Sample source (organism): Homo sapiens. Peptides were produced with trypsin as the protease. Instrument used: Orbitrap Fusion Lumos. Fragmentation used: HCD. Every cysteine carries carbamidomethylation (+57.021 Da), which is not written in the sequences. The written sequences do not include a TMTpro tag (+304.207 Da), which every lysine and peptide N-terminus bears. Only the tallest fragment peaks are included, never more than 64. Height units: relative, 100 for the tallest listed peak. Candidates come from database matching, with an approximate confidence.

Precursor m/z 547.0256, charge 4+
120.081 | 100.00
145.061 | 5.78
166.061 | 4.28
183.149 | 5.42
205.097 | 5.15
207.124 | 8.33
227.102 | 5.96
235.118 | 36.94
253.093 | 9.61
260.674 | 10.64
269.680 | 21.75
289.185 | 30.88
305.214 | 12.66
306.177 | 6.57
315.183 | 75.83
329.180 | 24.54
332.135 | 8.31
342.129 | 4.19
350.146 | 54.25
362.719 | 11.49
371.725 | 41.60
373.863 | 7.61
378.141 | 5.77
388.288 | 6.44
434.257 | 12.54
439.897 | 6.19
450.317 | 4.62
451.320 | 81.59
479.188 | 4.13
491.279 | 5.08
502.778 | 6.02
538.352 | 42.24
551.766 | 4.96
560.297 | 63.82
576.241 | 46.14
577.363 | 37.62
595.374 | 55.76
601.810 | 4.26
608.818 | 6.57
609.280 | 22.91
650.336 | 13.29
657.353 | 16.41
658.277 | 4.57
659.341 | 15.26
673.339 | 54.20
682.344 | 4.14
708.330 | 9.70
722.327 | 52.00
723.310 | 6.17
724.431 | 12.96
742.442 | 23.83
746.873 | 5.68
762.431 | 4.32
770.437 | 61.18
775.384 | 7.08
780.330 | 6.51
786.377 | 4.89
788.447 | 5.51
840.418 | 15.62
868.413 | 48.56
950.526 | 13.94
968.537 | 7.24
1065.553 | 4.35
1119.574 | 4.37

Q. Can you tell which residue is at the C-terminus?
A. Lysine [K].

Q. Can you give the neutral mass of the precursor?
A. Subtract 1.00728 from the m/z and multiply the result by 4: 2184.073 Da.

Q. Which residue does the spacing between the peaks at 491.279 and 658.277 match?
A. Here the gap is 166.998, a match for serine (S) with phosphorylation with its residue mass of 166.998.

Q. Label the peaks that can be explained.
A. Imm-F = 120.081, int GS = 145.061, int FG = 205.097, int PH-CO = 207.124, int PE = 227.102, int PH = 235.118, int HD = 253.093, y2-H2O++ = 260.674, y2++ = 269.680, y3-H2O++ = 289.185, whole tag = 305.214, int DPE = 342.129, int PHD = 350.146, y4-H2O++ = 362.719, y4++ = 371.725, int S(ph)PI = 378.141, b1 = 434.257, y9+++ = 439.897, y1 = 451.320, int HDPE = 479.188, b2 = 491.279, b7-H3PO4++ = 502.778, y2 = 538.352, b7++ = 551.766, b3-H3PO4 = 560.297, int PHDPE = 576.241, y3-H2O = 577.363, y3 = 595.374, y8-H2O++ = 601.810, b9-H3PO4++ = 608.818, b8++ = 609.280, y9-H2O++ = 650.336, b4-H3PO4 = 657.353, b3 = 658.277, y9++ = 659.341, b10-H3PO4++ = 673.339, b10++ = 722.327, int PHDPEF = 723.310, y4-H2O = 724.431, y4 = 742.442, b11-H3PO4++ = 746.873, b5-H3PO4 = 770.437, b12-H3PO4++ = 775.384, a5 = 840.418, b5 = 868.413, y6-H2O = 950.526, y6 = 968.537, y7-H2O = 1065.553, b8-H3PO4 = 1119.574

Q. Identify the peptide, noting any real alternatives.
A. {"EGS(ph)PIPHDPEFGSK": "high, 99%"}

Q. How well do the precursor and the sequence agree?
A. The expected m/z is 547.0260, making the error -0.8 ppm.

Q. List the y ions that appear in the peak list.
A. y1, y2, y3, y4, y6 and y9.

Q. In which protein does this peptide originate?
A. Forkhead box protein K1 (FOXK1, P85037), residues 443 to 456.